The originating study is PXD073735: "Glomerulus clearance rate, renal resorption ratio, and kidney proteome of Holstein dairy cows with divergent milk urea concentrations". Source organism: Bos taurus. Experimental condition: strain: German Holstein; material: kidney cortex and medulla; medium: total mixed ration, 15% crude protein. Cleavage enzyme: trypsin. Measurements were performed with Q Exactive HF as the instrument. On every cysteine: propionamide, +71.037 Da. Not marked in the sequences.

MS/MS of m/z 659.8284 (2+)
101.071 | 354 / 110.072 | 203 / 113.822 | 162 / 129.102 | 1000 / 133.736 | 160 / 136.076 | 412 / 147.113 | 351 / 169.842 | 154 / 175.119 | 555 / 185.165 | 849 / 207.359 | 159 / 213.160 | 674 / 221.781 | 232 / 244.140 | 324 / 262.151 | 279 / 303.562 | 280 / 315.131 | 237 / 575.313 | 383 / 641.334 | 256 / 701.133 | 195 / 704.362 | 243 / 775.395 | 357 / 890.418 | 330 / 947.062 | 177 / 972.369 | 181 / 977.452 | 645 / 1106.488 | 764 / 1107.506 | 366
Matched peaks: 175.12 -> y1 | 185.17 -> a2 | 213.16 -> b2 | 575.31 -> y5 | 704.36 -> y6 | 775.40 -> y7 | 890.42 -> y8 | 977.45 -> y9 | 1106.49 -> y10
Assignment: LVESDAEAETVR, 99%
Calculated monoisotopic mass: 1317.6412 Da
Error: +0.8 ppm
Matched intensity: 47%
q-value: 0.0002
Protein's organism: Bos taurus
Neutral mass: 1317.642 Da
Order not shown by the fragments: L1-V2, A8-V11